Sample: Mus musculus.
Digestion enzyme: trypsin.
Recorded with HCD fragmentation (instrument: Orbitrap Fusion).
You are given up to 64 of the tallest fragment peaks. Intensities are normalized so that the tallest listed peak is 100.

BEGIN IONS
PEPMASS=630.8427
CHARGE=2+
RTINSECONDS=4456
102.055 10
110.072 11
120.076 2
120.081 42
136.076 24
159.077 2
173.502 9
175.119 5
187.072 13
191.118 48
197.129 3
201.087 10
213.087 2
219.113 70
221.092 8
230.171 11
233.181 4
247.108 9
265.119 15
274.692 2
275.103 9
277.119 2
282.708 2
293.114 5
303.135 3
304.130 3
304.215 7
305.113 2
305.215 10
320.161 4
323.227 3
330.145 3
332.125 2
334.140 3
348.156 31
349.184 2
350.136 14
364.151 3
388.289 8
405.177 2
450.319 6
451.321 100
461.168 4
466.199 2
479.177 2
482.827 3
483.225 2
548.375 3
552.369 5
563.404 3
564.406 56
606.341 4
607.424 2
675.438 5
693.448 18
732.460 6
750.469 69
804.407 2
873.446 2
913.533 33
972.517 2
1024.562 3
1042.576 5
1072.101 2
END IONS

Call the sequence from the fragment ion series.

Precursor: m/z 630.8427; charge: 2+; neutral mass: 1259.671 Da.

From a start of water plus a proton (19.018), the y ions read from the C-terminal end:
y1 451.321: +432.303 = K(+304.21)
y2 564.406: +113.085 = L/I
y3 693.448: +129.042 = E
y4 750.469: +57.021 = G
y5 913.533: +163.064 = Y
y6 1042.576: +129.043 = E
Subtracting the last y ion from MH+: 218.10 = a gap consistent with A + F

b series | from N-terminus | start H+ (1.007):
b2 219.113: +218.106 = a gap consistent with A + F
b3 348.156: +129.043 = E

Sequence with mass gaps: <218.106>EYGELK(+304.21). Mass does not tell L from I, so L stands for either.

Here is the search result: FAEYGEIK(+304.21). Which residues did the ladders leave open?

- FA: calculated 218.106, observed 218.106
Whole peptide: calculated 1259.672 Da, measured 1259.671.

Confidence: confident
Explained peaks: 451.321 = y1, 564.406 = y2, 693.448 = y3, 750.469 = y4, 913.533 = y5, 1042.576 = y6, 219.113 = b2, 348.156 = b3, 675.438 = y3-H2O, 732.460 = y4-H2O, 1024.562 = y6-H2O, 330.145 = b3-H2O, 191.118 = a2, 320.161 = a3, 159.077 = internal GE-CO, 187.072 = internal GE, 201.087 = internal AE, 221.092 = internal YG, 265.119 = internal EY-CO, 275.103 = internal EY-H2O, 293.114 = internal EY, 332.125 = internal EYG-H2O, 350.136 = internal EYG, 364.151 = internal AEY, 479.177 = internal EYGE, 102.055 = imm E, 120.081 = imm F, 136.076 = imm Y, 305.215 = intact tag